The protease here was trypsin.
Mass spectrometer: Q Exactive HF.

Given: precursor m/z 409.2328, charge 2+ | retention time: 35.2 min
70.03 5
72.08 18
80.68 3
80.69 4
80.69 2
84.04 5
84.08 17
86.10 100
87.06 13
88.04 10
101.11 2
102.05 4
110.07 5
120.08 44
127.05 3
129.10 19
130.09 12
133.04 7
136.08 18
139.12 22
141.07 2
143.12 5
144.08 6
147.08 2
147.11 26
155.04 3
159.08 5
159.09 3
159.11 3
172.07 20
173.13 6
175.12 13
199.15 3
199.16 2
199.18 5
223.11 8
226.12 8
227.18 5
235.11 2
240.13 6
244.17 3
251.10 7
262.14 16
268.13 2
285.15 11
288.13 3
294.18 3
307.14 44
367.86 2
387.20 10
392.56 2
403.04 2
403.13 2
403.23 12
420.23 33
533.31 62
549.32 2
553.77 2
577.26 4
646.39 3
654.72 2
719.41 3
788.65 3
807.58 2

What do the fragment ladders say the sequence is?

The precursor has m/z 409.2328 and charge 2+, which gives a neutral mass of 816.451 Da.

y ladder, read from the C-terminal end, beginning with water plus a proton (19.018):
y1 147.11: +128.09 = K
y2 307.14: +160.03 = C(+57.02)
y3 420.23: +113.09 = L/I
y4 533.31: +113.08 = L/I
y5 646.39: +113.08 = L/I
Gap between the last y ion and the whole peptide (MH+): 171.07 = possibly G + N

b ions: N-terminus first, starting mass one proton (1.007):
b2 172.07: +171.06 = possibly G + N
b3 285.15: +113.08 = L/I

Combined: [171.06 Da]LLLC(cam)K. These steps give only the mass of each gap. L is written for L/I.

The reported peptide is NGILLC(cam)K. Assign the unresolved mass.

171.06 = NG (calculated 171.064)
The peptide's calculated mass is 816.453 Da.

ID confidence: 99%
Peaks accounted for: [(86.10, "L/I immonium"), (533.31, "y4"), (307.14, "y2"), (420.23, "y3"), (147.11, "y1"), (172.07, "b2"), (129.10, "y1-H2O"), (84.08, "K-NH3 immonium"), (87.06, "a1"), (130.09, "y1-NH3"), (285.15, "b3"), (387.20, "LLC(cam) internal"), (133.04, "C(cam) immonium"), (144.08, "a2"), (199.18, "IL-CO internal"), (227.18, "IL internal"), (155.04, "b2-NH3"), (646.39, "y5"), (268.13, "b3-NH3"), (101.11, "K immonium")]